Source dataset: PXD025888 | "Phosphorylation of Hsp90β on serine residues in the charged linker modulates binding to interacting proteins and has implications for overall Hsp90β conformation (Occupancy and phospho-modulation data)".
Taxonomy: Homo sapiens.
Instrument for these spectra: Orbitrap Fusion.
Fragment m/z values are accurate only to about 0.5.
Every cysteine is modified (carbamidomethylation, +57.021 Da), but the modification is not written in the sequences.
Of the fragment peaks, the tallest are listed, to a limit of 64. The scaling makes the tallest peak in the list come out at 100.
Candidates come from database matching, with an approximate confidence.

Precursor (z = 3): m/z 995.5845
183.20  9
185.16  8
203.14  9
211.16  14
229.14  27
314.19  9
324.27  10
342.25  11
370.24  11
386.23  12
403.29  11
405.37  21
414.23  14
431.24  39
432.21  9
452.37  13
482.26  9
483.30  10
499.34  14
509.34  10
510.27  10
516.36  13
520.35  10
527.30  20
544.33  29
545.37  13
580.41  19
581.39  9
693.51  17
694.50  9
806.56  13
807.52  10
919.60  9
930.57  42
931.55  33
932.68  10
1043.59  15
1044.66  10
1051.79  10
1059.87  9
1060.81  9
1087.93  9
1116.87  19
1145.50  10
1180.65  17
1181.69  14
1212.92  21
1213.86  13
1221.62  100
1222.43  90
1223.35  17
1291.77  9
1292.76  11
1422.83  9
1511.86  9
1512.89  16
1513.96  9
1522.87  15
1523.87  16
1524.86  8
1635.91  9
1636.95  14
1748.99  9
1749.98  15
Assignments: 185.16 = b2-18, 203.14 = b2, 405.37 = y3, 414.23 = b4-17, 431.24 = b4, 432.21 = b4 M+1, 520.35 = y4, 527.30 = b5-17, 544.33 = b5, 545.37 = b5 M+1, 930.57 = y8, 1043.59 = y9, 1044.66 = y9 M+1, 1059.87 = y18^2, 1180.65 = y10, 1181.69 = y10 M+1, 1221.62 = y21^2, 1291.77 = y11-17, 1522.87 = y13, 1523.87 = y13 M+1, 1635.91 = y14, 1748.99 = y15
What it could be: {"TTNNIPLLQQILLTLQHLPLTVDHLK[Label:13C(6)15N(2)]": "secure"}
Theoretical neutral mass: 2983.7314 Da | Explained intensity: 42% | Bond coverage: 12 of 25 | Precursor neutral mass: 2983.732 Da | Residues the ladder does not order: P6-L8, Q9-I11, T14-Q16, P19-V22, H24-K26